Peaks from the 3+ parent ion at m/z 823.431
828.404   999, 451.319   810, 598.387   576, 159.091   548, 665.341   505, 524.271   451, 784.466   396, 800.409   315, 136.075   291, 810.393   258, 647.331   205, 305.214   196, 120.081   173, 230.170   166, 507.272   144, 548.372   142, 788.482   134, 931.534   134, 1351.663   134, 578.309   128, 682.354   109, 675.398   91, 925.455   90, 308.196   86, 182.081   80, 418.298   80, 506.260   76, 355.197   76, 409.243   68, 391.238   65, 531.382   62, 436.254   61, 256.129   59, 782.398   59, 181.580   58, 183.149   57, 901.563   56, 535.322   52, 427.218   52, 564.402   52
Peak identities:
  120.081 imm. F
  136.075 imm. Y
  159.091 imm. W
  305.214 intact tag
  308.196 internal PPI
  409.243 internal PPIT
  427.218 internal PITD
  451.319 y1
  507.272 b2
  524.271 internal PPITD
  578.309 b3
  598.387 y2
  647.331 b4-H2O
  665.341 b4
  784.466 y3
  800.409 a5
  810.393 b5-H2O
  828.404 b5
  925.455 b6
  931.534 y4
  1351.663 b10
Suggested sequence: (tmtpro)-SDASYPPITDWFWFK(tmtpro), 99%
Molecular formula: C108[13C]14H168N20[15N]4O30; Explained intensity: 81%; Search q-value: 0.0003; Protein's organism: Mus musculus; Precursor neutral mass: 2467.271 Da

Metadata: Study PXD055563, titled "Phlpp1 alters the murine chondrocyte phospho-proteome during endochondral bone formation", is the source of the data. Sample organism: Mus musculus. The sample: material: chondrocytes; extract: total protein (unenriched); fraction: 04. The peptides result from digestion with trypsin. Source instrument: Orbitrap Fusion Lumos.